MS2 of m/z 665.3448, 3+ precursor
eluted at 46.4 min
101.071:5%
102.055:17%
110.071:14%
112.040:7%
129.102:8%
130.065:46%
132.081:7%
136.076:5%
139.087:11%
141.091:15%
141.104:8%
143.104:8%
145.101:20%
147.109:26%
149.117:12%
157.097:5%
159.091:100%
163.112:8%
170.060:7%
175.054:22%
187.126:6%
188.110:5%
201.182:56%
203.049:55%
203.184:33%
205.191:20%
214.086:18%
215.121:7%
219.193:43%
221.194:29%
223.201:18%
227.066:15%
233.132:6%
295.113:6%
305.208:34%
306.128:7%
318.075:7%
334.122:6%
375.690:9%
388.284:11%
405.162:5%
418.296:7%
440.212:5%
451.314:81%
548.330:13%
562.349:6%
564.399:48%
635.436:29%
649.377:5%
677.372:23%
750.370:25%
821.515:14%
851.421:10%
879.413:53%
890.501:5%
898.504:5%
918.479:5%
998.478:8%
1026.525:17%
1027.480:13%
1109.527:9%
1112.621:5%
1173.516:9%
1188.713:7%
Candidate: [Acetyl]-C[Carbamidomethyl]DK[iTRAQ8plex]EFM[Oxidation]WALK[iTRAQ8plex] (99%)
Modified residues: acetylation on the N-terminus, carbamidomethylation on C1, an iTRAQ 8-plex tag on K3, oxidation on M6 and an iTRAQ 8-plex tag on K10
Elemental formula: C76[13C]14H140N20[15N]2O24S2
Precursor mass error: -6.9 ppm
Bond coverage: 8 of 9
Precursor neutral mass: 1993.013 Da
Order taken from the database: F5-M6
Fragment matches:
ion	m/z
immonium W	159.091
y1	451.314
b1	203.049
b4	879.413
y2	564.399
intact tag	305.208
y3	635.436
b3	750.370
int DK[iTRAQ8plex]E	677.372
a1	175.054
immonium E	102.055
y4	821.515
a4	851.421
b3^2+	375.690
b6	1173.516
b2	318.075
b4^2+	440.212

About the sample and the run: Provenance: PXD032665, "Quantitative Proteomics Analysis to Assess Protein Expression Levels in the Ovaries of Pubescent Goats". The sample derives from Capra hircus. Sample conditions: strain: Anhui white goat; material: ovary; itraq mix: prepubertal and pubertal ovaries. Proteins were subjected to digestion with trypsin. The mass spectrometer used for acquisition was Q Exactive HF.